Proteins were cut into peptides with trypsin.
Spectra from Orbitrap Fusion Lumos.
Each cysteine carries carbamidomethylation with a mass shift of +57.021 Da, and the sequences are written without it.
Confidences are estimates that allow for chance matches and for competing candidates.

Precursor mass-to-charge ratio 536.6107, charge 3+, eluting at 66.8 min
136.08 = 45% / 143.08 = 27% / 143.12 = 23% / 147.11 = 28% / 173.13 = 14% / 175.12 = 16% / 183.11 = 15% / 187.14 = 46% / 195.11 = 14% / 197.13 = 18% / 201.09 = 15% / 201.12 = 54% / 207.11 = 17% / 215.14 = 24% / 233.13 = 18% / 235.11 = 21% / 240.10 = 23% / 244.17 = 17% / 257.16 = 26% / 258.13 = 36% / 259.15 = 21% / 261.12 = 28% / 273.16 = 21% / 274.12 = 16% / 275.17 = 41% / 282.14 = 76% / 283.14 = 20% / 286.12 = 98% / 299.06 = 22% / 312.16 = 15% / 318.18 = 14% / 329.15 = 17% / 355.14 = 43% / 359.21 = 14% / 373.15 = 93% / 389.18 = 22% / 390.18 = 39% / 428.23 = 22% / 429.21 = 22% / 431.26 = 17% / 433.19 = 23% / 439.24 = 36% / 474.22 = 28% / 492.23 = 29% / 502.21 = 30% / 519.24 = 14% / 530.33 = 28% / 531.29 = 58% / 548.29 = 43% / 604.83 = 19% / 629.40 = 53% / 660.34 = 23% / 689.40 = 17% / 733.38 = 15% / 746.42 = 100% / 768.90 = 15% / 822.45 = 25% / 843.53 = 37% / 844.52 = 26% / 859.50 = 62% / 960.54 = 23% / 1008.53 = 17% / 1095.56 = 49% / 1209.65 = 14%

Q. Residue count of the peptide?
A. Peptide length = 13 residues.

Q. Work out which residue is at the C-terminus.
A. K, that is, lysine.

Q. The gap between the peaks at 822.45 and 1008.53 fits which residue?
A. The peaks are 186.08 apart, matching tryptophan (W) with residue mass 186.08.

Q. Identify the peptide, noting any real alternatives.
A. AAEQISWYKPWTK (very high)

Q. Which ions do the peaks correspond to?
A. 531.29 [y4], 1095.56 [y8], 136.08 [immonium Y], 548.29 [y8^2], 147.11 [y1], 143.08 [b2], 822.45 [y6], 660.34 [y10-NH3^2], 604.83 [y9^2], 1008.53 [y7], 733.38 [y11^2], 768.90 [y12^2]

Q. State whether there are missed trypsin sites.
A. There are none.

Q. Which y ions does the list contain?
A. y1, y4, y6, y7, y8, y9, y11 and y12.

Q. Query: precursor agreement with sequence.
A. The error is -2.6 ppm, given a calculated m/z of 536.6121.